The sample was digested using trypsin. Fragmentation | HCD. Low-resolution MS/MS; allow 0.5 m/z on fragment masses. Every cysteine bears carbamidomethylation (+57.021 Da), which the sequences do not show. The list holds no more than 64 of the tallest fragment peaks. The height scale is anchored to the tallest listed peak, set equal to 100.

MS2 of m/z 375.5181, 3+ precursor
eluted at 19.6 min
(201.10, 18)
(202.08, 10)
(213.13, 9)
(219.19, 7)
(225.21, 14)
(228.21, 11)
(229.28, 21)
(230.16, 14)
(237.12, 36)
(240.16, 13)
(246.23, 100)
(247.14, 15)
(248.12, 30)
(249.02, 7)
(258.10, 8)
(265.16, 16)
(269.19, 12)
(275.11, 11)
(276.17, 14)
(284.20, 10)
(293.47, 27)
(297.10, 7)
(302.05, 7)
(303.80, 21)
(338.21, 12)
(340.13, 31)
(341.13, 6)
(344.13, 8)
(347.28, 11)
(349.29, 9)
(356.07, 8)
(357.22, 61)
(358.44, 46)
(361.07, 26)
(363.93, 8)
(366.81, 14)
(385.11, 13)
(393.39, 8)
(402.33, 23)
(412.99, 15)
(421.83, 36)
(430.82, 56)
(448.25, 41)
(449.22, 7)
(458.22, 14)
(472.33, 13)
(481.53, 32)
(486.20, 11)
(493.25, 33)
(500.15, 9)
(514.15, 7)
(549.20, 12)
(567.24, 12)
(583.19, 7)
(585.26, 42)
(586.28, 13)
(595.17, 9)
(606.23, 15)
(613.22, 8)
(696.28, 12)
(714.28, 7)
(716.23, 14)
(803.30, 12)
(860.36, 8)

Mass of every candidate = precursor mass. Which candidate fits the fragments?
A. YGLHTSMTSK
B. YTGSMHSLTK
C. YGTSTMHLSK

YTGSMHSLTK, choice B. b and y ions that find a matching peak: 1 for A, 13 for B and 6 for C.

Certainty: 0.99
Fragment assignments: y2+ = 248.12 | y3+ = 361.07 | y4+ = 448.25 | y5+ = 585.26 | y5++ = 293.47 | y6+ = 716.23 | y7+ = 803.30 | y7++ = 402.33 | y8+ = 860.36 | y8++ = 430.82 | y9++ = 481.53 | b2+ = 265.16 | y3-NH3+ = 344.13 | a2+ = 237.12 | y4+ iso1 = 449.22 | y5+ iso1 = 586.28